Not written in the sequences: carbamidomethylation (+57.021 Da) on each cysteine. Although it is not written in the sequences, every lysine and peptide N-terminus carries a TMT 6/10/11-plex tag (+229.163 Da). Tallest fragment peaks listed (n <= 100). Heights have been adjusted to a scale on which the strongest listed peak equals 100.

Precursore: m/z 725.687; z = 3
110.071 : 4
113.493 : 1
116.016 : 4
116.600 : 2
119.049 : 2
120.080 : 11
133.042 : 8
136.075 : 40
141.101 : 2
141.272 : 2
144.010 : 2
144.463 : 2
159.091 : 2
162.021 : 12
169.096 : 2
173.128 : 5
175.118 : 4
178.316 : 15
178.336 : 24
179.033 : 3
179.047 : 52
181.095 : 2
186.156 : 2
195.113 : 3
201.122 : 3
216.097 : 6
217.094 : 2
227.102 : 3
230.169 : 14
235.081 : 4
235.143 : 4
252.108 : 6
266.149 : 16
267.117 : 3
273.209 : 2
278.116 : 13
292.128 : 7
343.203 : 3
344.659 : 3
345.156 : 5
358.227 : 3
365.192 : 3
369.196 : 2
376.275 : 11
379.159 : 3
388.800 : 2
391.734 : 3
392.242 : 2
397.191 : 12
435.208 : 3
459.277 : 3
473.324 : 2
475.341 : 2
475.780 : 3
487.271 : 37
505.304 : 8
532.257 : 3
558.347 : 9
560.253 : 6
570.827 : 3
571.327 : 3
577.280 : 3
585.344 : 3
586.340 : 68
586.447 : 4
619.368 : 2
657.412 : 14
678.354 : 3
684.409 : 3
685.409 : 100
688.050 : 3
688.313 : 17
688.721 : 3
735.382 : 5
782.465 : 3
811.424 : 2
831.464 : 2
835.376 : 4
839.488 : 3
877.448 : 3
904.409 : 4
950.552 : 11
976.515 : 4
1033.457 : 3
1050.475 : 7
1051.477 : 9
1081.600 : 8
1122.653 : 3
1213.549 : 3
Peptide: AGEVVPPAMYQFSQYVC - almost certain
Formula: C96[13C]4H148N21[15N]O28S2
Monoisotopic mass: 2174.0379 Da
Cleavages seen: 9 of 16
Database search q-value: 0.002
From protein: MICOS complex subunit MIC13 (MICOS13, Q5XKP0)
Residues: 44-60
Taxon: Homo sapiens
Cleavage: one end was not made by the enzyme
Order not fixed by the main ion series: A1-G2, P7-A8, Y10-Y15
Fragment ions:
ion	m/z
imm(F)	120.080
imm(C(cam))	133.042
imm(Y)	136.075
PA-28 internal	141.101
PA internal	169.096
y1	179.047
PP internal	195.113
SQ internal	216.097
tag ion	230.169
PPA internal	266.149
a1	273.209
y2	278.116
YQ internal	292.128
b2	358.227
SQY internal	379.159
PPAM internal	397.191
a3	459.277
b3	487.271
a4	558.347
PPAMY internal	560.253
b4	586.340
a5	657.412
b5	685.409
PPAMYQ internal	688.313
b6	782.465
b8	950.552
b9	1081.600

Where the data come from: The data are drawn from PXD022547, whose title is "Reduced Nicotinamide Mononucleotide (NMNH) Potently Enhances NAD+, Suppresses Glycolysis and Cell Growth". The sample was prepared from Homo sapiens. Conditions of this sample: material: cultured cells. Protease: trypsin. Instrument used: Orbitrap Fusion Lumos. Fragmentation used: HCD.